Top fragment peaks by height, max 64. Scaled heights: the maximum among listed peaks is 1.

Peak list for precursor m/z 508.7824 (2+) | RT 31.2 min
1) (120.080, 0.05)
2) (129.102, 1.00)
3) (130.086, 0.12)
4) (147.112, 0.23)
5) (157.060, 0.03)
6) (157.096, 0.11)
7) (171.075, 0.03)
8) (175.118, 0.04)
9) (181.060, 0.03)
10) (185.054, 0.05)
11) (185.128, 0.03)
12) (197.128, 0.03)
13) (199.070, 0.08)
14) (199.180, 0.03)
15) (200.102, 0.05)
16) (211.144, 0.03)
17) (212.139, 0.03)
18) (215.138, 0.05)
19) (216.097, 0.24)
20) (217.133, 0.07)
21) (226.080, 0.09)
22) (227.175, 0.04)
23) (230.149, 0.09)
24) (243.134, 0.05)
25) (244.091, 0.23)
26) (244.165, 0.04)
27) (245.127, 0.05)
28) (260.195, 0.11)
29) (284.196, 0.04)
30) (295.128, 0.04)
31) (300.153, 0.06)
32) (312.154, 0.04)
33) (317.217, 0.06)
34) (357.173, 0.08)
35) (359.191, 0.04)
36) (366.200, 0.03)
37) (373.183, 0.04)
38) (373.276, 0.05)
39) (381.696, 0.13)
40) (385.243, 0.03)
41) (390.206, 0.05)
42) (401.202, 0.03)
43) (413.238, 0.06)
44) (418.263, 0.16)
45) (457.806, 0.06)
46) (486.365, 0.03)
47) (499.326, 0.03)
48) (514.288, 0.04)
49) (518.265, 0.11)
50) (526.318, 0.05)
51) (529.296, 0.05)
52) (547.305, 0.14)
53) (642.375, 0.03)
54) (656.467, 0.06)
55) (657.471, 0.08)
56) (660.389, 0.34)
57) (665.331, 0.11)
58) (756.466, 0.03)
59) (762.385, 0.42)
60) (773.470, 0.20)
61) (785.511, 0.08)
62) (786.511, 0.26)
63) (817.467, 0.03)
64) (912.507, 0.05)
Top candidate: NEILETGIK
P(correct): 0.99
PTMs: none; Formula: C44H77N11O16; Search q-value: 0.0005; Observed mass: 1015.550 Da
Marked peaks:
* 129.102 = y1-H2O
* 130.086 = y1-NH3
* 147.112 = y1
* 216.097 = a2
* 226.080 = b2-H2O
* 244.091 = b2
* 260.195 = y2
* 317.217 = y3
* 357.173 = b3
* 401.202 = int LETG
* 418.263 = y4
* 529.296 = y5-H2O
* 547.305 = y5
* 642.375 = y6-H2O
* 660.389 = y6
* 773.470 = y7
Looks chimeric with: TKEAVLLLK/2 at m/z 507.83, with b2 230.149, b3 359.191, y3 373.276, y4 486.365, y6 656.467, y7 785.511

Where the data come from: For digestion, trypsin was used. Fragmentation: HCD; instrument: Orbitrap Exploris 480.